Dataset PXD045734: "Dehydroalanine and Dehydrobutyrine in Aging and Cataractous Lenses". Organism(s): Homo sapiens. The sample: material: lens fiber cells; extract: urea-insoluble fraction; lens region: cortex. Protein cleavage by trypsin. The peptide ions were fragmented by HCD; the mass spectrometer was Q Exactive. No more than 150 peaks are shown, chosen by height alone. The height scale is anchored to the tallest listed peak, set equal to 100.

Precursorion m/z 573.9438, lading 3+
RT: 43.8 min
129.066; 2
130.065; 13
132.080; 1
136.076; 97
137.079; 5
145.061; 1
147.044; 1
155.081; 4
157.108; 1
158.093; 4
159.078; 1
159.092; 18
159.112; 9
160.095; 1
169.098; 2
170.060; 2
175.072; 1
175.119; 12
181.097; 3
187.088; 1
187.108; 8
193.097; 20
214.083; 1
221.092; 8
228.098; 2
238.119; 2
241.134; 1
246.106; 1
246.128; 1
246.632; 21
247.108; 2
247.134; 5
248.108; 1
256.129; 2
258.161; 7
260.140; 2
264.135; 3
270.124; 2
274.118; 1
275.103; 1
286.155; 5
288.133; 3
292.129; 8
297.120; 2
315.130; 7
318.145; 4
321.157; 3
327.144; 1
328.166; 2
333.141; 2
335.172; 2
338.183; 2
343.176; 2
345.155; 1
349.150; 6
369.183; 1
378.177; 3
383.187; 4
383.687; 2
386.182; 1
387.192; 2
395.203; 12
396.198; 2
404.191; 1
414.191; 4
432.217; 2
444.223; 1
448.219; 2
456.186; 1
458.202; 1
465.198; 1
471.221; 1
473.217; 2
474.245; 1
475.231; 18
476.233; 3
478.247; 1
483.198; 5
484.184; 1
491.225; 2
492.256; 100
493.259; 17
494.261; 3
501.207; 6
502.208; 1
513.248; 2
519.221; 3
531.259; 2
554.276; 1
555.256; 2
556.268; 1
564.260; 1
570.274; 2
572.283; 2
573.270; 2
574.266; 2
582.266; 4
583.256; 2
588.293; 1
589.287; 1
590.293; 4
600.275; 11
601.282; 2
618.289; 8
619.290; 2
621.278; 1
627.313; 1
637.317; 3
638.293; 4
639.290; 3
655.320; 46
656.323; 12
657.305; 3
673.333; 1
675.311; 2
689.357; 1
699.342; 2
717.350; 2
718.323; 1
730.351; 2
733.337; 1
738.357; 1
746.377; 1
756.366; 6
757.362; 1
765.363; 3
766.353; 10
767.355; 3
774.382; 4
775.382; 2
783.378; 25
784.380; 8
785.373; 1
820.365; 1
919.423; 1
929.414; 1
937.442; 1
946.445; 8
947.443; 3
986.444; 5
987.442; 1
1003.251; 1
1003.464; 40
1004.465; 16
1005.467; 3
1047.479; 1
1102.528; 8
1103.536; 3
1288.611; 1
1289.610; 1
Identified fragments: y1+ +R 175.119, y2+ +Y 338.183, y3+ +G 395.203, y4+ +P 492.256, y4++ 246.632, y5+ +Y 655.320, y5++ 328.166, y6+ +Q 783.378, y7+ +Y 946.445, y8+ +G 1003.464, y9+ +V 1102.528, y10+ +W 1288.611, b2+ +VS 187.108, b6+ 618.289, b7+ +V 717.350, b8+ +G 774.382, b9+ +Y 937.442, y1-H2O+ 157.108, y1-NH3+ 158.093, y2-NH3+ 321.157, y3-NH3+ 378.177, y4-H2O+ 474.245, y4-NH3+ 475.231, y4-NH3++ 238.119, y5-NH3+ 638.293, y6-NH3+ 766.353, y7-NH3+ 929.414, y8-NH3+ 986.444, b2-H2O+ 169.098, b3-H2O+ 256.129, b6-H2O+ 600.275, b7-H2O+ 699.342, b8-H2O+ 756.366, b9-H2O+ 919.423, a2+ 159.112, a6+ 590.293, int SG 145.061, int PG 155.081, int GT 159.078, int SS 175.072, int GY-CO 193.097, int GY 221.092, int SGT-H2O 228.098, int SGT 246.106, int WV-CO 258.161, int TW-CO 260.140, int YQ-CO 264.135, int TW-H2O 270.124, int WV 286.155, int TW 288.133, int YQ 292.129, int YPG 318.145, int GTW-H2O 327.144, int SSGT 333.141, int WVG 343.176, int GTW 345.155, int GYQ 349.150, int GTWV 444.223, int VGYQ 448.219, imm. Y 136.076, imm. W 159.092, imm. Y 13C 137.079, imm. W 13C 160.095, y4++ 13C 247.134, y4-NH3+ 13C 476.233, y4+ 13C 493.259, y4+ 13C2 494.261, b6-H2O+ 13C 601.282, b6+ 13C 619.290, y5+ 13C 656.323, y6-NH3+ 13C 767.355, b8+ 13C 775.382, y6+ 13C 784.380, y7+ 13C 947.443, y8-NH3+ 13C 987.442, y8+ 13C 1004.465, y8+ 13C2 1005.467, y9+ 13C 1103.536, y10+ 13C 1289.610
Call: VSSGTWVGYQYPGYR [near certain, 99%]
Molecular formula: C80H110N20O23
Theoretical neutral mass: 1718.8053 Da
Precursor error: +2.5 ppm
Matched intensity: 83%
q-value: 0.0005